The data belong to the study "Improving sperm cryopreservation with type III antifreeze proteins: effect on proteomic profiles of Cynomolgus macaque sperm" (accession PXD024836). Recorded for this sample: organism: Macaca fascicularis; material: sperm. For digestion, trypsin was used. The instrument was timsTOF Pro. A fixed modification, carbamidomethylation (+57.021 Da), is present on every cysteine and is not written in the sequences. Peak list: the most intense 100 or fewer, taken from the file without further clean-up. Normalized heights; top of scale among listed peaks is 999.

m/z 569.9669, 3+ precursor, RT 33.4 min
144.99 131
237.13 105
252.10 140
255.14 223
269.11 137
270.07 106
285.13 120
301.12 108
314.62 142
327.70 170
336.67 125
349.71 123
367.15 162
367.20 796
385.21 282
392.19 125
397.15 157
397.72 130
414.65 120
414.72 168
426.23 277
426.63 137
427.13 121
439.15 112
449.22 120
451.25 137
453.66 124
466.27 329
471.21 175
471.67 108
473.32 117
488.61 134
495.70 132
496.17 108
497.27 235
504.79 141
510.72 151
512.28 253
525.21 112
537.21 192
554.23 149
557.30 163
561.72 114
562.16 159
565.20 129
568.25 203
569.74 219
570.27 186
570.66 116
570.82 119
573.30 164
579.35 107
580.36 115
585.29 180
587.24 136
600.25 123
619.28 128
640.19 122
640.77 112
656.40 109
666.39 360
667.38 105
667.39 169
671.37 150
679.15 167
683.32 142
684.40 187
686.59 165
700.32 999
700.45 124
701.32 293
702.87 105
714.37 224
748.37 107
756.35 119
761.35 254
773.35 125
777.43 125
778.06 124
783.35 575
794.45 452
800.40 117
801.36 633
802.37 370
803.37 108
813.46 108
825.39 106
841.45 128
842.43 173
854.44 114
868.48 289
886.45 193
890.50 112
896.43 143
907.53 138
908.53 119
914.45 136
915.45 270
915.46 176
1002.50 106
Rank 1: LRDAEDTLQSLVHT[Dehydrated]K (confidence 40%); else anything else (confidence 60%)
Assigned peaks: 367.20: y3 | 466.27: y4 | 579.35: y5 | 666.39: y6 | 794.45: y7 | 397.72: y7 2+ | 907.53: y8 | 504.79: y9 2+ | 385.21: b3 | 585.29: b5 | 700.32: b6 | 801.36: b7 | 914.45: b8 | 777.43: y7-NH3 | 890.50: y8-NH3 | 783.35: b7-H2O | 392.19: b7-H2O 2+ | 896.43: b8-H2O | 449.22: b8-NH3 2+ | 886.45: a8 | 667.39: y6 13C | 802.37: b7 13C | 803.37: b7 13C2 | 908.53: y8 13C